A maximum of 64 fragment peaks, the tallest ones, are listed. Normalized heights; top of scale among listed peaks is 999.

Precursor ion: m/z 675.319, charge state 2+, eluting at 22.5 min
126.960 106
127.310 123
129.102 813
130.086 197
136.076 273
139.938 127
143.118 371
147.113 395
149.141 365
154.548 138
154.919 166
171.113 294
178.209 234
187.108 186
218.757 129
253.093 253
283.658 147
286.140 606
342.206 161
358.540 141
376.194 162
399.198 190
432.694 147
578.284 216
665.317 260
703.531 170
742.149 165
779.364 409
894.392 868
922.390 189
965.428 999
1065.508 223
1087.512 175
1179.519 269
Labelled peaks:
y10 965.43
y9 894.39
b3 286.14
y8 779.36
a2 143.12
b2 171.11
y12 1179.52
y7 665.32
y6 578.28
y4 376.19
Best hit: GLDVADNSTTSGGR
Conf.: high, 99%
Matched intensity: 46%
Bond coverage: 8 of 13
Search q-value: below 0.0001
Species: Flavobacterium johnsoniae
Measured neutral mass: 1348.623 Da
Residues whose order the peaks leave open: G1-L2, S11-R14

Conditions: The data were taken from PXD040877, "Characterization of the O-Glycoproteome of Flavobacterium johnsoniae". The sample was prepared from Flavobacterium johnsoniae UW101. Sample details: strain: UW101; extract: SDS-PAGE gel bands, trypsin digest. Proteins were cut into peptides with trypsin. MS/MS acquired on Orbitrap Fusion Lumos.